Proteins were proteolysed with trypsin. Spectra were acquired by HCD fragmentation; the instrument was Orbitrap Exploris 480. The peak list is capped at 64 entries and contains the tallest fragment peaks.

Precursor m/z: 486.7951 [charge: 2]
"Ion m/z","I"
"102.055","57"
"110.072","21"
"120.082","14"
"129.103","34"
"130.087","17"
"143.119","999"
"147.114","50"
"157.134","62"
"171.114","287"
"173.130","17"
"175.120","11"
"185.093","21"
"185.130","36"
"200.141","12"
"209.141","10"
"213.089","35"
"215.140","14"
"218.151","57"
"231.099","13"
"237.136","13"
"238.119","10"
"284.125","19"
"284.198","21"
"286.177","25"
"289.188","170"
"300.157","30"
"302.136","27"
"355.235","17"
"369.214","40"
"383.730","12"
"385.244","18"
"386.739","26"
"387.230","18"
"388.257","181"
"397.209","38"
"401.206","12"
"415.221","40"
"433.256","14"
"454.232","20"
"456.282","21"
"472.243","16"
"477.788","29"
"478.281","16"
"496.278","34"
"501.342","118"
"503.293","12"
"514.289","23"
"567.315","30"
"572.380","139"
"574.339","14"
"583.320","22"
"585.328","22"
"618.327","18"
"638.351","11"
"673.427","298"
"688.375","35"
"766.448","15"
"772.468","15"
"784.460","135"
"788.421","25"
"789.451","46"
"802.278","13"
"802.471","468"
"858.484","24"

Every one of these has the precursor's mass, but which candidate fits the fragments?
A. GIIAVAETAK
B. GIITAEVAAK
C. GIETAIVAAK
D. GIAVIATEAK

Answer: C (GIETAIVAAK). b and y ions with a match: 6 for A, 10 for B, 13 for C and 4 for D.

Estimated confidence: 0.99
Peak annotations: imm(E) at 102.055; y1-H2O at 129.103; y1-NH3 at 130.087; a2 at 143.119; y1 at 147.114; internal AI-CO at 157.134; b2 at 171.114; internal AI at 185.130; y2-H2O at 200.141; internal ET-H2O at 213.089; y2 at 218.151; internal ET at 231.099; internal ETA-H2O at 284.125; internal AIV at 284.198; internal TAI at 286.177; y3 at 289.188; b3 at 300.157; internal ETA at 302.136; internal AIVA at 355.235; internal TAIV at 385.244; y4 at 388.257; b4 at 401.206; internal IETA at 415.221; b5-H2O at 454.232; b5 at 472.243; precursor-H2O++ at 477.788; precursor-NH3++ at 478.281; y5 at 501.342; b6-H2O at 567.315; y6 at 572.380; b6 at 585.328; y7 at 673.427; y8-H2O at 784.460; y8 at 802.471